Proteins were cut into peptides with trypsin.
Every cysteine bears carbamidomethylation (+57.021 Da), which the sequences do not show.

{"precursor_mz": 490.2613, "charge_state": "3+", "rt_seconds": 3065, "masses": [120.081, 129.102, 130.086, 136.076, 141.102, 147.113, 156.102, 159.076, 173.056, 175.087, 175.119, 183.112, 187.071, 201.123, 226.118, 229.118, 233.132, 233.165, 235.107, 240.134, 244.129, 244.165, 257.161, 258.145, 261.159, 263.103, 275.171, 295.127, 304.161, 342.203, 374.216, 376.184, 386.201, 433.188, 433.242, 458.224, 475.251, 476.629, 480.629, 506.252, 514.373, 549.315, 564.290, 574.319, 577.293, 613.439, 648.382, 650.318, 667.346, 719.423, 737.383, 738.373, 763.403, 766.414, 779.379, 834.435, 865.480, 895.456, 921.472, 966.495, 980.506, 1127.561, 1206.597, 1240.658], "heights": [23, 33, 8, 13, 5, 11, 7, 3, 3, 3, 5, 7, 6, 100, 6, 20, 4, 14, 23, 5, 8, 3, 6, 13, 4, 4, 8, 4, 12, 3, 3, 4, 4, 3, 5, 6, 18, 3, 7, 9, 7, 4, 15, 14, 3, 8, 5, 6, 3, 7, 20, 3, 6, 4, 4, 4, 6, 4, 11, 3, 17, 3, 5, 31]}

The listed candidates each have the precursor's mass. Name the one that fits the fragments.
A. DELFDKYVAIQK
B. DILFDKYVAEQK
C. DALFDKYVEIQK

B, i.e. DILFDKYVAEQK. Looking at matched b and y ions, we get 2 for A, 13 for B and 3 for C.

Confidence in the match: secure, 99%
Explained peaks: {"F immonium": 120.081, "y1-H2O": 129.102, "y1-NH3": 130.086, "Y immonium": 136.076, "y1": 147.113, "a2": 201.123, "b2": 229.118, "internal-LF-CO": 233.165, "internal-DK": 244.129, "y2-H2O": 257.161, "y2-NH3": 258.145, "internal-LF": 261.159, "y2": 275.171, "b3": 342.203, "internal-LFD": 376.184, "y3-H2O": 386.201, "y7 2+": 433.242, "y4-NH3": 458.224, "y4": 475.251, "y9 2+": 564.290, "y5": 574.319, "y6": 737.383, "y7": 865.480, "b7": 895.456, "y8": 980.506, "y10": 1240.658}
Likely also present: DFGEVSALMDKEK [z=3] - b2 263.103, y5 650.318, y6 763.403, y7 834.435, y8 921.472, y11 1206.597